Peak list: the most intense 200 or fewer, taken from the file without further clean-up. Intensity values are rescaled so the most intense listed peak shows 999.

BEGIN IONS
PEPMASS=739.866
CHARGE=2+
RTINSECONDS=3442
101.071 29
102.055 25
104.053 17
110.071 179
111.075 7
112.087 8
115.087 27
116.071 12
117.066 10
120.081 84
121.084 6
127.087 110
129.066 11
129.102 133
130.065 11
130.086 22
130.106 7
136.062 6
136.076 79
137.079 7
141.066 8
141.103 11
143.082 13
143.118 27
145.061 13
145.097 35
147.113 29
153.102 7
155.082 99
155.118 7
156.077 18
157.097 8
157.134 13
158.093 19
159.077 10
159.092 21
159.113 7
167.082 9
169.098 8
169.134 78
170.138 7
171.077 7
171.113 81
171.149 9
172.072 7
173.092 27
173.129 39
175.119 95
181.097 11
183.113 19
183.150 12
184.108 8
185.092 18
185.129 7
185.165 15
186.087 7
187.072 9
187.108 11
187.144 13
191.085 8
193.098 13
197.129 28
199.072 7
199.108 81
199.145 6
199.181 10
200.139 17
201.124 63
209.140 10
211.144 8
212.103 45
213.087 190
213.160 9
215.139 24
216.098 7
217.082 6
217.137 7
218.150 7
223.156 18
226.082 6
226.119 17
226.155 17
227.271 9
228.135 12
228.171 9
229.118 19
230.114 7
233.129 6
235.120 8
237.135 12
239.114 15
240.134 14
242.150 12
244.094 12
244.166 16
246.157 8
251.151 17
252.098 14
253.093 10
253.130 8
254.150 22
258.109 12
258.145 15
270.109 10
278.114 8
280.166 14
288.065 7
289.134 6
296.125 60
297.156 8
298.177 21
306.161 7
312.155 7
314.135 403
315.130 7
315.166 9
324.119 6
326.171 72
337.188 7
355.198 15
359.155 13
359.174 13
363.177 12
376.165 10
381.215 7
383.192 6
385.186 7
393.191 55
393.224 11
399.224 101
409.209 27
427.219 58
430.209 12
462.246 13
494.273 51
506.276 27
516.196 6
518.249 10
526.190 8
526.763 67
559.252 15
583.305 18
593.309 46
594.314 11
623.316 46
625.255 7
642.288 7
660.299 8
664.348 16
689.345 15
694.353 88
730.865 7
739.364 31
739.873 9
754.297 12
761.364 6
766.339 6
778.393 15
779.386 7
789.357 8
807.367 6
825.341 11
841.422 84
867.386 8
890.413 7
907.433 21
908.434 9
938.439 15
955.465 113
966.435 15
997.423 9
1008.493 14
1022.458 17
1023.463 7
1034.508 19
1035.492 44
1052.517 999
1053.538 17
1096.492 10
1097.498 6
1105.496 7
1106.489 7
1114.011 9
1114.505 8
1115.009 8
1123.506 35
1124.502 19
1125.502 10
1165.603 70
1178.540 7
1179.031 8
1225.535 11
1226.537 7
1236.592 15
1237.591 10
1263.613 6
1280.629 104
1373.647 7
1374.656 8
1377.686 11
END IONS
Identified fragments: 175.12 y1 +R, 246.16 y2 +A, 393.22 y3 +F, 494.27 y4 +T, 623.32 y5 +E, 694.35 y6 +A, 841.42 y7 +F, 955.47 y8 +N, 1052.52 y9 +P, 526.76 y9²⁺, 1165.60 y10 +L, 583.31 y10²⁺, 1280.63 y11 +D, 1377.69 y12 +P, 689.35 y12²⁺, 199.11 b2 +TP, 314.14 b3 +D, 427.22 b4 +L, 158.09 y1-NH3, 938.44 y8-NH3, 1034.51 y9-H2O, 1035.49 y9-NH3, 518.25 y9-NH3²⁺, 1263.61 y11-NH3, 181.10 b2-H2O, 296.13 b3-H2O, 409.21 b4-H2O, 171.11 a2, 399.22 a4, 730.87 parent-H2O²⁺, 739.87 parent²⁺, 183.15 int LP-CO, 184.11 int PN-CO, 185.09 int PD-CO, 201.12 int DL-CO, 211.14 int LP, 212.10 int PN, 213.09 int PD, 229.12 int DL, 326.17 int PDL, 359.17 int PNF, 430.21 int PNFA, 559.25 int PNFAE, 660.30 int PNFAET, 102.06 E immonium, 112.09 R-NH3 immonium, 120.08 F immonium, 121.08 F immonium+i
Peptide matches:
1. TPDLPNFAETFAR, very high, 99%
Elemental formula: C67H99N17O21 | Monoisotopic mass: 1477.7201 Da | Explained intensity: 57% | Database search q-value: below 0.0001 | Neutral mass: 1477.717 Da | Residues the ladder does not order: none

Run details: Protease used: trypsin. Fragmented by HCD.